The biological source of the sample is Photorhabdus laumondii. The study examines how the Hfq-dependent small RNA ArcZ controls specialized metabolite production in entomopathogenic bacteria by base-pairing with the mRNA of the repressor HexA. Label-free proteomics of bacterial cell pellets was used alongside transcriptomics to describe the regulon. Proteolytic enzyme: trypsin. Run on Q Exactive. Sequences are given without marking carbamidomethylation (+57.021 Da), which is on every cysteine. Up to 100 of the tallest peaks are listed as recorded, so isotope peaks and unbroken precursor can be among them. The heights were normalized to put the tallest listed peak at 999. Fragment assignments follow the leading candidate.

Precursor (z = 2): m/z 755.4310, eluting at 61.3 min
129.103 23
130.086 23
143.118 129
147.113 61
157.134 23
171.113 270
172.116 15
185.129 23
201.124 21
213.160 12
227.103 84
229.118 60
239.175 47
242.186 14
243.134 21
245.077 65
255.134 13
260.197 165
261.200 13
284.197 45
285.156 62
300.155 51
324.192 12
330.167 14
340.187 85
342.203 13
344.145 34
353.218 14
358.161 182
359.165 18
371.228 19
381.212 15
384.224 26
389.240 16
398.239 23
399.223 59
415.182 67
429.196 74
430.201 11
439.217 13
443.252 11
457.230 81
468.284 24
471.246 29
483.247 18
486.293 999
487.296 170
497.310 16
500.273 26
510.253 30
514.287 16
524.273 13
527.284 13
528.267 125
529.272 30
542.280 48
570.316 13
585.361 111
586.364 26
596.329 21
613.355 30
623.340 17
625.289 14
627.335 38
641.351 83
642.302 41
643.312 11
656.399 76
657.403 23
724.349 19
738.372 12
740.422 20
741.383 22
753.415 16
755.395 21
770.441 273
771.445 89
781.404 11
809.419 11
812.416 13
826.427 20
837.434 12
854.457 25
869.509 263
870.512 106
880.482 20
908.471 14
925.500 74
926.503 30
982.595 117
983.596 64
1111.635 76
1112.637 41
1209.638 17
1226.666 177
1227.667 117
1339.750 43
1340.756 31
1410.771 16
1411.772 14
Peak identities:
147.113 → y1+ +K
260.197 → y2+ +I
389.240 → y3+ +E
486.293 → y4+ +P
585.361 → y5+ +V
656.399 → y6+ +A
770.441 → y7+ +N
869.509 → y8+ +V
982.595 → y9+ +L
1111.635 → y10+ +E
1226.666 → y11+ +D
1339.750 → y12+ +I
171.113 → b2+ +VA
284.197 → b3+ +I
399.223 → b4+ +D
528.267 → b5+ +E
641.351 → b6+ +L
740.422 → b7+ +V
854.457 → b8+ +N
925.500 → b9+ +A
129.103 → y1-H2O+
130.086 → y1-NH3+
242.186 → y2-H2O+
371.228 → y3-H2O+
468.284 → y4-H2O+
753.415 → y7-NH3+
1209.638 → y11-NH3+
381.212 → b4-H2O+
510.253 → b5-H2O+
623.340 → b6-H2O+
837.434 → b8-NH3+
908.471 → b9-NH3+
143.118 → a2+
500.273 → a5+
613.355 → a6+
157.134 → AI-CO internal
185.129 → AI internal
201.124 → ID-CO internal
213.160 → LV internal
227.103 → PE internal
229.118 → ID internal
243.134 → EL internal
245.077 → DE internal
285.156 → VNA internal
300.155 → AID internal
324.192 → ELV-H2O internal
340.187 → PEI internal
342.203 → ELV internal
358.161 → IDE internal
384.224 → VNAV internal
398.239 → LVNA internal
429.196 → AIDE internal
457.230 → DELV internal
471.246 → IDEL internal
172.116 → b2+ iso1
261.200 → y2+ iso1
359.165 → IDE internal iso1
430.201 → AIDE internal iso1
487.296 → y4+ iso1
529.272 → b5+ iso1
586.364 → y5+ iso1
657.403 → y6+ iso1
771.445 → y7+ iso1
870.512 → y8+ iso1
926.503 → b9+ iso1
983.596 → y9+ iso1
1112.637 → y10+ iso1
1227.667 → y11+ iso1
1340.756 → y12+ iso1
Proposed peptide: VAIDELVNAVPEIK (0.99)
Modified residues: none
Calculated mass: 1508.8450 Da
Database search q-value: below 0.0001
Protein match: asparaginase (ansB, A0A6L9JHK8)
Protein positions: 52-65
Organism: Photorhabdus laumondii
Precursor neutral mass: 1508.847 Da